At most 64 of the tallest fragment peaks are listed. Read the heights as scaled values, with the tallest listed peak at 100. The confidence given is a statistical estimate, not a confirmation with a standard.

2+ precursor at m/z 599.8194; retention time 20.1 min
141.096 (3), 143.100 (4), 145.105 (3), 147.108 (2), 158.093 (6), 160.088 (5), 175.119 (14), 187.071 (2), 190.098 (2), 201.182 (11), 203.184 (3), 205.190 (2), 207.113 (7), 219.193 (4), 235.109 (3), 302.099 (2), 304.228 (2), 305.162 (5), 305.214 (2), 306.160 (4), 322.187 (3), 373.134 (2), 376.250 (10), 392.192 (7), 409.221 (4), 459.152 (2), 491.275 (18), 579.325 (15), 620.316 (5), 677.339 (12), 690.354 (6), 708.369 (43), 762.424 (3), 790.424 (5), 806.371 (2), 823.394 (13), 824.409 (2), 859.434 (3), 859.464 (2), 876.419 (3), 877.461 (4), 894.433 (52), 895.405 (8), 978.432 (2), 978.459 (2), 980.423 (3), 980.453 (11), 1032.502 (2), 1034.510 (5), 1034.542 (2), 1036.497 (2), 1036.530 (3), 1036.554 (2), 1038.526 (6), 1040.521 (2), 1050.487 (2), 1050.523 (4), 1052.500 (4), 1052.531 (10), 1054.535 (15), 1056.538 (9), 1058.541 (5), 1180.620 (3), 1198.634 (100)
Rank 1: (itraq8)-ADEGISFR
Estimated confidence: confident
Modifications: an iTRAQ 8-plex tag on the N-terminus | Monoisotopic mass: 1197.6297 Da | Explained intensity: 55% | Bond coverage: 7 of 7 | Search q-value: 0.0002 | Organism: Mus musculus | Measured neutral mass: 1197.624 Da
Peak assignments:
* 158.093 = y1-NH3
* 175.119 = y1
* 302.099 = DEG internal
* 305.162 = y2-NH3
* 305.214 = intact tag
* 322.187 = y2
* 376.250 = b1
* 392.192 = y3-NH3
* 409.221 = y3
* 491.275 = b2
* 579.325 = y5
* 620.316 = b3
* 677.339 = b4
* 690.354 = y6-H2O
* 708.369 = y6
* 762.424 = a5
* 790.424 = b5
* 806.371 = y7-NH3
* 823.394 = y7
* 877.461 = b6
* 1198.634 = prec

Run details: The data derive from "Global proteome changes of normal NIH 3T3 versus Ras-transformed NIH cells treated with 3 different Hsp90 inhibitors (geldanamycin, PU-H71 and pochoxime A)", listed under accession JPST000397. Sample origin: Mus musculus. The sample: material: cultured fibroblast cells; time: 24 h treatment; medium: DMEM with 10% fetal bovine serum; mixed in run: normal NIH-3T3 and Ras-transformed NIH-3T3 cells treated with vehicle (DMSO), geldanamycin, PU-H71 or pochoxime A. The proteins were cleaved with trypsin. The mass spectrometer used for acquisition was TripleTOF 5600.